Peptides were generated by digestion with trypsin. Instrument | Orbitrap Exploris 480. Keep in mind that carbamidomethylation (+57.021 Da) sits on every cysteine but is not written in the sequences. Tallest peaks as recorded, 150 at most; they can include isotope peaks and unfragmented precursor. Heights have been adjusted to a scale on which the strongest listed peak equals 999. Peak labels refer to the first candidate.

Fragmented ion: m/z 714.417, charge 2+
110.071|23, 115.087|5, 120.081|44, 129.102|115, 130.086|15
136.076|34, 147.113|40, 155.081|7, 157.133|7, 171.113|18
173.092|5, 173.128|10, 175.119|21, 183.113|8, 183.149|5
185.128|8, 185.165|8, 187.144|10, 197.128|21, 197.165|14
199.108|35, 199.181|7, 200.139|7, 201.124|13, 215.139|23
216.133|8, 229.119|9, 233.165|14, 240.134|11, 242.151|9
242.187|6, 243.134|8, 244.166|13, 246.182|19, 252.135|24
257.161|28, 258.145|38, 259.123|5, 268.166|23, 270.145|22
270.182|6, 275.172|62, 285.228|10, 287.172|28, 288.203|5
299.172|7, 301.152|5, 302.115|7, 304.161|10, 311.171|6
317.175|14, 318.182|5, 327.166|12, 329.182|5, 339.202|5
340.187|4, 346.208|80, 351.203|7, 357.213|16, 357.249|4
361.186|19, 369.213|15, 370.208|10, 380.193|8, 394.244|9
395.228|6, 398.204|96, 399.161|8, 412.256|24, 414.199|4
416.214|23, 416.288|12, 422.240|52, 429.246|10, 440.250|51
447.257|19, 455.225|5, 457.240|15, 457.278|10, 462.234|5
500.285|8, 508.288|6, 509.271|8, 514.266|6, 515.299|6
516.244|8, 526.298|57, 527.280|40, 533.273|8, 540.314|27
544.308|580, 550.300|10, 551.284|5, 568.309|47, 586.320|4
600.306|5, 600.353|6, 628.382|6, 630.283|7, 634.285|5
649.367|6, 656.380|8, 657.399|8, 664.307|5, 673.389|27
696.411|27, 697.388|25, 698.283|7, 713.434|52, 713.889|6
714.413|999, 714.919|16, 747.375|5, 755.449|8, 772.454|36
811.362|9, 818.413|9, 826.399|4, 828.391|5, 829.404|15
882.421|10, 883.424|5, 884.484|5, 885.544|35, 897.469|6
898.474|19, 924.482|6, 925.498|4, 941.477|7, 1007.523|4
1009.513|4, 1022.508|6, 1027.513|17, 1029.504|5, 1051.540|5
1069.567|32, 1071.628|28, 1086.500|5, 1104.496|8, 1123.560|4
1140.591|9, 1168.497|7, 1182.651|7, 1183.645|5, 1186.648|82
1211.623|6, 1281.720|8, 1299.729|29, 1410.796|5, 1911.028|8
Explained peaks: 147.113 y1, 246.182 y2, 416.288 y4, 673.389 y6, 772.454 y7, 885.544 y8, 1071.628 y9, 1186.648 y10, 1299.729 y11, 242.187 b2, 357.213 b3, 656.380 b5, 755.449 b6, 884.484 b7, 1069.567 b9, 1182.651 b10, 1281.720 b11, 129.102 y1-H2O, 130.086 y1-NH3, 339.202 b3-H2O, 340.187 b3-NH3, 628.382 a5, 714.413 p^2+, 714.919 p^2+ 13C, 1183.645 b10 13C
Peptide call: KIDWLVEQGIVK
Match confidence: firm
Mods: none
Chemical formula: C67H110N16O18
Calculated monoisotopic mass: 1426.8184 Da
Cleavages seen: 11 of 11
Neutral mass: 1426.819 Da
Peptide ends: one end was not made by the enzyme
Residues whose order the peaks leave open: none